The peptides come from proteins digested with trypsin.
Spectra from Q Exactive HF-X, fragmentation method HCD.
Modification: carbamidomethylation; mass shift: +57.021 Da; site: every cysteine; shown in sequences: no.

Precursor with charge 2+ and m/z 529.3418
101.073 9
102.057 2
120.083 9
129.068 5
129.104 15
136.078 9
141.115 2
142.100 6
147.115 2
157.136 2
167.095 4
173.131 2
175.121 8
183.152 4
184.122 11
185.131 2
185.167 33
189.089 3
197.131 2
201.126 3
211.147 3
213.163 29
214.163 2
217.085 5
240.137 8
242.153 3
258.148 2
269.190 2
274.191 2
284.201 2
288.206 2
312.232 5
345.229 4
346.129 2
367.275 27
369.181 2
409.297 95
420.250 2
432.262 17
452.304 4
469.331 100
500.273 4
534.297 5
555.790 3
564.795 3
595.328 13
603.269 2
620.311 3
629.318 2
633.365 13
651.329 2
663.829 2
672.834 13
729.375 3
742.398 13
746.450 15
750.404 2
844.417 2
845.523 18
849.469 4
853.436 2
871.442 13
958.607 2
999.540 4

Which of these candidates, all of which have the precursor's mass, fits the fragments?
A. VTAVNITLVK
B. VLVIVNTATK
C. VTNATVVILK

VLVIVNTATK, candidate B.

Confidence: 99%
Peak labels:
185.167 → a(2)
213.163 → b(2)
845.523 → y(8)
129.104 → y(1)-H2O
746.450 → y(7)
633.365 → y(6)
312.232 → b(3)
534.297 → y(5)
147.115 → y(1)
420.250 → y(4)
958.607 → y(9)